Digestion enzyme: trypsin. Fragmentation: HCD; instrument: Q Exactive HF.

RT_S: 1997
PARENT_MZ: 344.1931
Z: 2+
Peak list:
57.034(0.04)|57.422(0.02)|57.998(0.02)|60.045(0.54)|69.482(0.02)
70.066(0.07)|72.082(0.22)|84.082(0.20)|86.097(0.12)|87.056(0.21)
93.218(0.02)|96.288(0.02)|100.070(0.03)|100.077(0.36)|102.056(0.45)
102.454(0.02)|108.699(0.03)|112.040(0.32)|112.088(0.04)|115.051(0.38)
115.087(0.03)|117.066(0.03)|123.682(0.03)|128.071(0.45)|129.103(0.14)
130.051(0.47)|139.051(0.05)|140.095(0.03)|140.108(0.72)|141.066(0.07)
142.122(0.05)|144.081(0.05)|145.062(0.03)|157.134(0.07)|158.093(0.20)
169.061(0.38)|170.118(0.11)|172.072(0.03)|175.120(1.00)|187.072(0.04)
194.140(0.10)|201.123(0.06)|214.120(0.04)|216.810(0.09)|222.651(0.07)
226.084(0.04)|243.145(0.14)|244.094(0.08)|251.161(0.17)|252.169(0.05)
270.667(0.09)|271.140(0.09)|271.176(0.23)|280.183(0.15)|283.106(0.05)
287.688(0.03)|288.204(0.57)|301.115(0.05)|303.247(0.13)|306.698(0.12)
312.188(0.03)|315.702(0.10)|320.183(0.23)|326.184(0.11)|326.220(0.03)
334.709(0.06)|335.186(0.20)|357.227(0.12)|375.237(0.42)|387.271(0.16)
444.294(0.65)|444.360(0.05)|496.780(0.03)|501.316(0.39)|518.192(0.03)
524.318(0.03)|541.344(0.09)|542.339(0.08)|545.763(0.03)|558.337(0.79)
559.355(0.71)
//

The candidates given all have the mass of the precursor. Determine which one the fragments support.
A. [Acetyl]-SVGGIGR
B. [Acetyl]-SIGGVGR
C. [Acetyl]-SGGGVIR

The peptide is [Acetyl]-SGGGVIR (C).

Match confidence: 99%
What each peak is: y1 = 175.120, y6 = 558.337, y4 = 444.294, y2 = 288.204, imm(S) = 60.045, b1 = 130.051, a1 = 102.056, y5 = 501.316, int GG = 115.051, b2-18 = 169.061, y2-17 = 271.176, imm(V) = 72.082, int GG-28 = 87.056, parent-18^2 = 335.186, y1-17 = 158.093, y5^2 = 251.161, y3 = 387.271, imm(L/I) = 86.097, int GGGV = 271.140, b3 = 244.094, y4^2 = 222.651, b4 = 301.115, b4-18 = 283.106, b2 = 187.072, int GGV = 214.120, b3-18 = 226.084, imm(R-17) = 112.088, int GGG = 172.072